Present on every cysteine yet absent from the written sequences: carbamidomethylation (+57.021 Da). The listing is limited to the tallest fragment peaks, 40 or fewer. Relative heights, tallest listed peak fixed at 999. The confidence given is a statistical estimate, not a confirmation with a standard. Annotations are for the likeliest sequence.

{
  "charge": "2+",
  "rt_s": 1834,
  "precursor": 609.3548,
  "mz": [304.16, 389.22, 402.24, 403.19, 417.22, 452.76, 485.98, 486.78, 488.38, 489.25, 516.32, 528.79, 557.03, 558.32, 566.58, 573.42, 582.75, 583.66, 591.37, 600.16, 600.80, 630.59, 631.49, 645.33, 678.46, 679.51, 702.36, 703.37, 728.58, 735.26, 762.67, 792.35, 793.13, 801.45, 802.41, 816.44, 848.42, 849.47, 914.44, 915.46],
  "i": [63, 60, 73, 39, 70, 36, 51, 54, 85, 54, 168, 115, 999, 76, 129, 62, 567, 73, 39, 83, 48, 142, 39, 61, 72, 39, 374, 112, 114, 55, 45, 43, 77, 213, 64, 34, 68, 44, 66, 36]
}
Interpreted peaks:
m/z 402.24: y_4
m/z 558.32: y_6 +GV
m/z 645.33: y_7 +S
m/z 702.36: y_8 +G
m/z 801.45: y_9 +V
m/z 914.44: y_10 +I
m/z 304.16: b_3 +FGV
m/z 417.22: b_4 +I
m/z 516.32: b_5 +V
m/z 573.42: b_6 +G
m/z 816.44: b_9 +SGV
m/z 389.22: a_4
m/z 488.38: a_5
m/z 600.16: precursor-H2O++
m/z 703.37: y_8 13C
m/z 802.41: y_9 13C
m/z 915.46: y_10 13C
Best candidate: FGVIVGSGVGGLR [0.99]
Mods: none
Elemental formula: C55H92N16O15
Theoretical neutral mass: 1216.6928 Da
Error: +1.8 ppm
Intensity explained: 37%
Bonds covered: 6 of 12
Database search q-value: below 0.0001
Measured neutral mass: 1216.695 Da

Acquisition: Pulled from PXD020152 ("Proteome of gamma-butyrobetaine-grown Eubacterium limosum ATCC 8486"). In terms of species, the sample is from Eubacterium limosum. The sample: strain: ATCC 8486; genome: CP019962.1; material: cells; treatment: gamma-butyrobetaine as growth substrate; dose: 50 mM; medium: defined anaerobic low salt medium. Peptides were produced with trypsin as the protease. The measurements were made on Orbitrap Fusion. Expect fragment mass errors of up to 0.5 m/z.